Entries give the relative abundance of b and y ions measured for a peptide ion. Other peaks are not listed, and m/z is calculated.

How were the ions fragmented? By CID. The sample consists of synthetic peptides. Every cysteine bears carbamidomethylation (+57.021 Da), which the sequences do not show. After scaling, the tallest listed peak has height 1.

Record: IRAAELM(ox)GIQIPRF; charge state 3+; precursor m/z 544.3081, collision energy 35
- 166.086 (0.043) [y1]
- 270.192 (0.014) [b2]
- 322.187 (0.029) [y2]
- 327.700 (0.014) [b6++]
- 330.695 (0.087) [y5++]
- 341.230 (0.101) [b3]
- 387.237 (0.043) [y6++]
- 401.218 (0.159) [b7++]
- 412.267 (0.043) [b4]
- 415.748 (0.072) [y7++]
- 419.240 (0.391) [y3]
- 429.729 (0.159) [b8++]
- 486.271 (0.841) [b9++]
- 489.266 (0.145) [y8++]
- 532.324 (0.275) [y4]
- 550.300 (0.087) [b10++]
- 606.842 (0.493) [b11++]
- 610.329 (0.043) [y10++]
- 645.847 (1.000) [y11++]
- 654.393 (0.072) [b6]
- 655.368 (0.058) [b12++]
- 660.383 (0.826) [y5]
- 733.419 (0.261) [b13++]
- 773.467 (0.058) [y6]
- 801.429 (0.072) [b7]
- 830.488 (0.130) [y7]
- 858.450 (0.130) [b8]
- 971.534 (0.043) [b9]

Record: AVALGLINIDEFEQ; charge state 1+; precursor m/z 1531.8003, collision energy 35
- 525.340 (0.080) [b6]
- 552.230 (0.010) [y4]
- 638.424 (0.130) [b7]
- 667.257 (0.040) [y5]
- 752.466 (0.120) [b8]
- 780.341 (0.020) [y6]
- 865.551 (0.390) [b9]
- 894.384 (0.290) [y7]
- 980.578 (0.110) [b10]
- 1007.468 (0.080) [y8]
- 1109.620 (0.270) [b11]
- 1120.552 (0.040) [y9]
- 1177.573 (0.160) [y10]
- 1256.688 (0.570) [b12]
- 1290.658 (0.240) [y11]
- 1361.695 (0.250) [y12]
- 1385.731 (1.000) [b13]

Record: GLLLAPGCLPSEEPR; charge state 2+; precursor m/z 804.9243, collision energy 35
- 272.172 (0.020) [y2]
- 284.197 (0.030) [b3]
- 397.281 (0.030) [b4]
- 401.214 (0.020) [y3]
- 468.318 (0.210) [b5]
- 571.269 (0.170) [y10++]
- 606.788 (0.120) [y11++]
- 663.330 (0.050) [y12++]
- 714.342 (0.130) [y6]
- 719.872 (0.040) [y13++]
- 782.423 (0.060) [b8]
- 827.426 (0.040) [y7]
- 895.507 (0.090) [b9]
- 987.456 (0.020) [y8]
- 1044.478 (0.030) [y9]
- 1141.531 (1.000) [y10]
- 1208.634 (0.020) [b12]
- 1212.568 (0.140) [y11]
- 1325.652 (0.010) [y12]
- 1337.677 (0.020) [b13]

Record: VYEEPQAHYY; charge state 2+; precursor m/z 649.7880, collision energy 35
- 263.139 (0.350) [b2]
- 345.145 (0.040) [y2]
- 389.680 (0.130) [y6++]
- 392.182 (0.180) [b3]
- 477.719 (0.010) [b8++]
- 482.203 (0.110) [y3]
- 518.722 (0.070) [y8++]
- 521.224 (0.440) [b4]
- 553.241 (0.070) [y4]
- 559.251 (0.120) [b9++]
- 600.254 (0.160) [y9++]
- 618.277 (0.030) [b5]
- 681.299 (0.020) [y5]
- 746.336 (0.040) [b6]
- 778.352 (1.000) [y6]
- 817.373 (0.070) [b7]
- 907.394 (0.370) [y7]
- 954.432 (0.040) [b8]
- 1036.437 (0.770) [y8]
- 1117.495 (0.040) [b9]
- 1199.500 (0.030) [y9]

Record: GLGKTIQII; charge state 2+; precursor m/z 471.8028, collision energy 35
- 171.113 (0.060) [b2]
- 245.186 (0.290) [y2]
- 349.713 (0.150) [b7++]
- 356.229 (0.180) [b4]
- 373.245 (0.090) [y3]
- 386.750 (0.040) [y7++]
- 406.255 (1.000) [b8++]
- 443.292 (0.030) [y8++]
- 457.277 (0.040) [b5]
- 570.361 (0.140) [b6]
- 587.376 (0.020) [y5]
- 698.420 (0.760) [b7]
- 715.471 (0.010) [y6]
- 772.493 (0.280) [y7]
- 811.504 (0.590) [b8]

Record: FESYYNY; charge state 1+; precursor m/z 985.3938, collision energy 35
- 277.118 (0.040) [b2]
- 296.124 (0.050) [y2]
- 364.150 (0.130) [b3]
- 459.187 (0.370) [y3]
- 527.214 (0.190) [b4]
- 622.251 (0.260) [y4]
- 690.277 (0.730) [b5]
- 709.283 (0.370) [y5]
- 804.320 (1.000) [b6]
- 838.325 (0.030) [y6]

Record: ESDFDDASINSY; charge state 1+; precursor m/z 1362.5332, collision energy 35
- 479.177 (0.052) [b4]
- 496.240 (0.091) [y4]
- 583.272 (0.091) [y5]
- 594.204 (0.104) [b5]
- 654.309 (0.143) [y6]
- 709.231 (0.117) [b6]
- 769.336 (0.091) [y7]
- 780.268 (0.468) [b7]
- 867.300 (0.675) [b8]
- 884.363 (0.091) [y8]
- 980.384 (0.974) [b9]
- 1031.432 (0.143) [y9]
- 1094.427 (0.428) [b10]
- 1146.459 (0.312) [y10]
- 1181.459 (1.000) [b11]

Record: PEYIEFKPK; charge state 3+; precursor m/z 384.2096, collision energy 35
- 147.113 (0.030) [y1]
- 227.103 (0.170) [b2]
- 244.166 (0.310) [y2]
- 260.168 (1.000) [y4++]
- 324.689 (0.010) [y5++]
- 372.261 (0.160) [y3]
- 390.166 (0.170) [b3]
- 454.232 (0.030) [b7++]
- 462.763 (0.240) [y7++]
- 502.758 (0.070) [b8++]
- 503.250 (0.380) [b4]
- 519.329 (0.560) [y4]
- 527.284 (0.140) [y8++]
- 632.293 (0.250) [b5]
- 648.372 (0.210) [y5]
- 761.456 (0.040) [y6]
- 779.361 (0.040) [b6]
- 907.456 (0.020) [b7]

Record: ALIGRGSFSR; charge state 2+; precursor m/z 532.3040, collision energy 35
- 175.119 (0.323) [y1]
- 185.128 (0.290) [b2]
- 262.151 (0.097) [y2]
- 298.213 (0.065) [b3]
- 355.234 (0.065) [b4]
- 383.701 (0.097) [y7++]
- 401.732 (0.032) [b8++]
- 409.219 (0.161) [y3]
- 440.243 (0.290) [y8++]
- 445.248 (0.065) [b9++]
- 496.251 (0.194) [y4]
- 511.335 (0.484) [b5]
- 553.273 (1.000) [y5]
- 568.357 (0.065) [b6]
- 655.389 (0.161) [b7]
- 766.395 (0.065) [y7]
- 802.457 (0.323) [b8]
- 889.489 (0.645) [b9]

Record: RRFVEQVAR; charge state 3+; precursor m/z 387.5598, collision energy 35
- 157.108 (0.137) [b2++]
- 173.116 (0.055) [y3++]
- 175.119 (0.863) [y1]
- 230.643 (0.096) [b3++]
- 237.145 (0.041) [y4++]
- 246.156 (0.233) [y2]
- 280.177 (0.110) [b4++]
- 301.666 (0.068) [y5++]
- 313.210 (0.110) [b2]
- 345.224 (1.000) [y3]
- 351.201 (0.082) [y6++]
- 408.727 (0.247) [b6++]
- 424.735 (0.041) [y7++]
- 458.262 (0.479) [b7++]
- 460.278 (0.096) [b3]
- 473.283 (0.562) [y4]
- 493.780 (0.904) [b8++]
- 502.785 (0.301) [y8++]
- 559.346 (0.151) [b4]
- 602.326 (0.110) [y5]
- 688.389 (0.027) [b5]
- 701.394 (0.041) [y6]
- 848.462 (0.027) [y7]

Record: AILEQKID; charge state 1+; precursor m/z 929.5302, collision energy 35
- 298.213 (0.020) [b3]
- 375.224 (0.050) [y3]
- 427.255 (0.050) [b4]
- 503.282 (0.060) [y4]
- 555.314 (0.180) [b5]
- 632.325 (0.030) [y5]
- 683.409 (0.180) [b6]
- 745.409 (0.080) [y6]
- 796.493 (1.000) [b7]

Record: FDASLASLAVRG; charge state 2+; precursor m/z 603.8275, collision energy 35
- 232.140 (0.100) [y2]
- 263.103 (0.100) [b2]
- 301.685 (0.010) [y6++]
- 331.209 (0.180) [y3]
- 334.140 (0.080) [b3]
- 393.745 (0.010) [y8++]
- 402.246 (0.420) [y4]
- 421.172 (0.060) [b4]
- 437.261 (0.010) [y9++]
- 472.780 (0.050) [y10++]
- 515.330 (0.180) [y5]
- 530.293 (0.040) [y11++]
- 534.256 (0.250) [b5]
- 566.311 (1.000) [b11++]
- 673.399 (0.670) [y7]
- 692.325 (0.070) [b7]
- 786.483 (0.180) [y8]
- 805.409 (0.140) [b8]
- 873.515 (0.130) [y9]
- 876.446 (0.090) [b9]
- 944.552 (0.170) [y10]
- 975.515 (0.100) [b10]
- 1059.579 (0.010) [y11]

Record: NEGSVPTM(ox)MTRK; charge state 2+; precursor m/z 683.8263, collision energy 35
- 244.093 (0.078) [b2]
- 301.114 (0.047) [b3]
- 388.146 (0.062) [b4]
- 440.723 (0.125) [y7++]
- 487.215 (0.047) [b5]
- 490.257 (0.031) [y8++]
- 533.773 (0.031) [y9++]
- 535.302 (0.031) [y4]
- 562.284 (0.297) [y10++]
- 610.774 (0.062) [b11++]
- 626.805 (0.062) [y11++]
- 783.385 (0.016) [y6]
- 880.438 (1.000) [y7]
- 979.506 (0.078) [y8]
- 1066.538 (0.031) [y9]
- 1123.560 (0.078) [y10]
- 1220.540 (0.016) [b11]

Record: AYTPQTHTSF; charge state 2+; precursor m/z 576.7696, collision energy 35
- 166.086 (0.020) [y1]
- 235.108 (0.190) [b2]
- 253.118 (0.040) [y2]
- 336.155 (0.400) [b3]
- 354.166 (0.020) [y3]
- 400.190 (0.020) [b7++]
- 409.196 (0.140) [y7++]
- 433.208 (0.020) [b4]
- 450.714 (0.450) [b8++]
- 459.719 (0.770) [y8++]
- 491.225 (0.040) [y4]
- 494.230 (0.130) [b9++]
- 541.251 (0.030) [y9++]
- 561.267 (0.030) [b5]
- 592.273 (0.050) [y5]
- 662.314 (0.020) [b6]
- 720.331 (0.030) [y6]
- 799.373 (0.080) [b7]
- 817.384 (1.000) [y7]
- 900.421 (0.070) [b8]
- 918.432 (0.510) [y8]
- 987.453 (0.180) [b9]